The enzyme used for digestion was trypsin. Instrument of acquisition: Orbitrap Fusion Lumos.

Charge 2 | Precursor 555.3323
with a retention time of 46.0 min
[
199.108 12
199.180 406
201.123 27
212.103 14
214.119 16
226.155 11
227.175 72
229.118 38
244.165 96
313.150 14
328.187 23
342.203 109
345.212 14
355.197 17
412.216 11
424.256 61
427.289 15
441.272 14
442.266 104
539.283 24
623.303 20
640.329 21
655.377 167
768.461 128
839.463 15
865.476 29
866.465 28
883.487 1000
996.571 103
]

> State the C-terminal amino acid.
Lysine, symbol K.

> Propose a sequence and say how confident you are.
LIDIVNPTPK
Confidence: very strong, 99%

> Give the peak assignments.
199.11 [internal PT] | 199.18 [a2] | 201.12 [internal ID-CO] | 212.10 [internal NP] | 214.12 [internal VN] | 226.16 [y2-H2O] | 227.18 [b2] | 229.12 [internal ID] | 244.17 [y2] | 313.15 [internal NPT] | 328.19 [internal DIV] | 342.20 [b3] | 345.21 [y3] | 412.22 [internal VNPT] | 424.26 [y4-H2O] | 441.27 [internal IDIV] | 442.27 [y4] | 539.28 [y5-NH3] | 655.38 [y6] | 768.46 [y7] | 865.48 [y8-H2O] | 866.47 [y8-NH3] | 883.49 [y8] | 996.57 [y9]